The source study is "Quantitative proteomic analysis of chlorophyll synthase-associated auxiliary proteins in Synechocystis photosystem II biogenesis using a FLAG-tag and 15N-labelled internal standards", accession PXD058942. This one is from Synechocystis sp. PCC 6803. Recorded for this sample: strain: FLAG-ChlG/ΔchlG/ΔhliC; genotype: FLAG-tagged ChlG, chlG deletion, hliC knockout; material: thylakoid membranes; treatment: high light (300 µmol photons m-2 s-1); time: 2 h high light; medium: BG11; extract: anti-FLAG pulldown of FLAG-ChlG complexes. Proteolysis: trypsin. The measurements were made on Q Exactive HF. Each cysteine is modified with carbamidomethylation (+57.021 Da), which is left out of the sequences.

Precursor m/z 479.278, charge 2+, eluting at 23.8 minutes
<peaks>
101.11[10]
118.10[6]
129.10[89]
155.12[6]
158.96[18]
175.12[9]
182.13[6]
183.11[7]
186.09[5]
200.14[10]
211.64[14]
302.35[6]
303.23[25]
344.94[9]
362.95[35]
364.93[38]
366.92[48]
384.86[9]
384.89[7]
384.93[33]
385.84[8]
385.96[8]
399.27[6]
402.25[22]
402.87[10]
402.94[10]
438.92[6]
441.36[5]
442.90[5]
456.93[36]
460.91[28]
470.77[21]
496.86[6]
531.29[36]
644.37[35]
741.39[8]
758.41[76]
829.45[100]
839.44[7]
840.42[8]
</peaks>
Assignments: y1 +R = 175.12; y3 +IN = 402.25; y4 +E = 531.29; y5 +I = 644.37; y6 +N = 758.41; y7 +A = 829.45; b2 +KA = 200.14; y6-NH3 = 741.39; b2-H2O = 182.13; b2-NH3 = 183.11; a1 = 101.11; precursor-NH3 2+ = 470.77; int. AN = 186.09
Possible sequences:
- KANIEINR	0.99
Chemical formula: C40H72N14O13; Monoisotopic mass: 956.5403 Da; Explained intensity: 42%; Bond coverage: 6 of 7; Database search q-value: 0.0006; Protein's organism: Synechocystis sp.; Residues whose order the peaks leave open: I6-N7